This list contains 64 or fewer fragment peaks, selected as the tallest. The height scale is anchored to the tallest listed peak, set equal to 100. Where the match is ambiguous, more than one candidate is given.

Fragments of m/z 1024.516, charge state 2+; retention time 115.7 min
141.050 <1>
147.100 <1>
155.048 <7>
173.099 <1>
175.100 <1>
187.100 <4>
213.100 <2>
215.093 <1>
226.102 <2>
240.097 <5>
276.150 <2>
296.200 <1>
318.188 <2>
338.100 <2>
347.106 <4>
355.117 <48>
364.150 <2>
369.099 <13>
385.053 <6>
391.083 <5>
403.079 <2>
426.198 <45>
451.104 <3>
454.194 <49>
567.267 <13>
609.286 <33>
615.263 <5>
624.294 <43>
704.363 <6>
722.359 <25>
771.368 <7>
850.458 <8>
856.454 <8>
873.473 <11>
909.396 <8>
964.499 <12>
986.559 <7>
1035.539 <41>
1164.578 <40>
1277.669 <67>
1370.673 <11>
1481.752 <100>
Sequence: [-17.0265]-QQDVLGFLEANKIGFEEK (prob. 99%)
Chemical formula: C93H142N22O30
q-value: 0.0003
From protein: Adapter SH3BGRL (SH3BGRL, O75368)
Position in protein: 20-37
Organism: Homo sapiens
Observed mass: 2047.017 Da
Order taken from the database: Q1-Q2, G14-E16, E17-K18
Peak labels:
141.050 <1> [?]
147.100 <1> [?]
155.048 <7> [?]
173.099 <1> [?]
175.100 <1> [?]
187.100 <4> [?]
213.100 <2> [?]
215.093 <1> [?]
226.102 <2> [?]
240.097 <5> [b2]
276.150 <2> [y2]
296.200 <1> [?]
318.188 <2> [?]
338.100 <2> [b3-NH3]
347.106 <4> [?]
355.117 <48> [b3]
364.150 <2> [?]
369.099 <13> [?]
385.053 <6> [?]
391.083 <5> [?]
403.079 <2> [?]
426.198 <45> [a4]
451.104 <3> [?]
454.194 <49> [b4]
567.267 <13> [b5]
609.286 <33> [y5]
615.263 <5> [?]
624.294 <43> [b6]
704.363 <6> [y6-H2O]
722.359 <25> [y6]
771.368 <7> [b7]
850.458 <8> [y7]
856.454 <8> [?]
873.473 <11> [?]
909.396 <8> [?]
964.499 <12> [y8]
986.559 <7> [?]
1035.539 <41> [y9]
1164.578 <40> [y10]
1277.669 <67> [y11]
1370.673 <11> [?]
1481.752 <100> [y13]

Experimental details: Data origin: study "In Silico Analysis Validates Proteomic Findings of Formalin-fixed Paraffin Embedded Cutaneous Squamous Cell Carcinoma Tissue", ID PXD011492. The sample was prepared from Homo sapiens. The peptides result from digestion with trypsin. Acquisition was done on LTQ Orbitrap.